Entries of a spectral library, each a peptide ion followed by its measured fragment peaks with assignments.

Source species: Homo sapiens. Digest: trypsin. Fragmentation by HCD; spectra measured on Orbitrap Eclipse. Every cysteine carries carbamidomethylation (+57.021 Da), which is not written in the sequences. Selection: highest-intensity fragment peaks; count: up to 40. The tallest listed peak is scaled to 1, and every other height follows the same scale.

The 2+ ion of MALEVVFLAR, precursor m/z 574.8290
120.080 ... 0.089 (immonium F)
129.102 ... 0.065
130.068 ... 0.113
157.134 ... 0.086 (int AL-CO)
175.090 ... 0.527 (a2+)
175.120 ... 0.213 (y1+)
181.556 ... 0.103
185.128 ... 0.115 (int AL)
201.123 ... 0.056
203.085 ... 0.756 (b2+)
215.140 ... 0.163 (int LE-CO)
229.125 ... 0.076
243.134 ... 0.381 (int LE)
246.157 ... 0.092 (y2+)
261.157 ... 0.046
314.173 ... 0.094 (int ALE)
316.170 ... 0.289 (b3+)
342.205 ... 0.170 (int LEV)
359.241 ... 0.156 (y3+)
360.234 ... 0.052
399.235 ... 0.072
413.244 ... 0.078 (int ALEV)
417.219 ... 0.061 (a4+)
445.213 ... 0.207 (b4+)
456.296 ... 0.215
489.279 ... 0.064 (y4-NH3+)
506.310 ... 0.414 (y4+)
544.282 ... 0.076 (b5+)
587.333 ... 0.087
588.346 ... 0.063 (y5-NH3+)
605.379 ... 0.864 (y5+)
684.386 ... 0.065
700.407 ... 0.049
704.447 ... 0.939 (y6+)
797.469 ... 0.169
815.475 ... 0.076 (y7-H2O+)
833.489 ... 1.000 (y7+)
926.518 ... 0.066
946.573 ... 0.649 (y8+)
1017.609 ... 0.325 (y9+)
Certainty: very strong, 99%